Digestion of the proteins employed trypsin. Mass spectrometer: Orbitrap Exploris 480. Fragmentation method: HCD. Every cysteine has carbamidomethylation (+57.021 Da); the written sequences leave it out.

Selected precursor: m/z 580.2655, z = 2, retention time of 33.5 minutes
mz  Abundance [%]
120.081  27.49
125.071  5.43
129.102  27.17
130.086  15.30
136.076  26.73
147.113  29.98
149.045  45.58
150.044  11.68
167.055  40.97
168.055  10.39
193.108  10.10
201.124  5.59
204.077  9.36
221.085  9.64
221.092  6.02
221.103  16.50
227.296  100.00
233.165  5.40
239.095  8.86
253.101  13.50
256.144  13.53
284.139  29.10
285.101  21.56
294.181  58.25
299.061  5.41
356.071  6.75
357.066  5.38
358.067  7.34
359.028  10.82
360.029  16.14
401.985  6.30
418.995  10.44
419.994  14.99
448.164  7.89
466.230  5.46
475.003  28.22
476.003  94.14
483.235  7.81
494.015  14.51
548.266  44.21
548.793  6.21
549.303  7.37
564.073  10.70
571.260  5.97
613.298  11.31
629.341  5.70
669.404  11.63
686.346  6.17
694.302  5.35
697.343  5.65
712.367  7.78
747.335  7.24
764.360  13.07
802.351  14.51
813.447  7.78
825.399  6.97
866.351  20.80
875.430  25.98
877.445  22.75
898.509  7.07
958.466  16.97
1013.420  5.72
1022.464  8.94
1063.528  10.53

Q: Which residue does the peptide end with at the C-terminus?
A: K, lysine.

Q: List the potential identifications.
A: HM(+15.99)YVFGDFK
Confidence: 99%
Other possibilities: none found

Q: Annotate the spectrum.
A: 294.181: y2, 548.266: precursor-CH4SO^2, 147.113: y1, 120.081: imm F, 129.102: y1-H2O, 136.076: imm Y, 875.430: y7, 285.101: b2, 866.351: b7, 958.466: y8-CH4SO, 221.103: b2-CH4SO, 130.086: y1-NH3, 802.351: b7-CH4SO, 613.298: y5, 1022.464: y8, 448.164: b3, 483.235: b4-CH4SO, 712.367: y6, 571.260: precursor-H2O^2, 1013.420: b8, 466.230: y4, 694.302: b5

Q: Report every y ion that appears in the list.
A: y1, y2, y4, y5, y6, y7 and y8.

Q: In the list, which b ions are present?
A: b2, b3, b5, b7 and b8.

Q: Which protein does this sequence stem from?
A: Endoplasmic reticulum resident protein 44 (ERP44, Q9BS26), residues 328 to 336.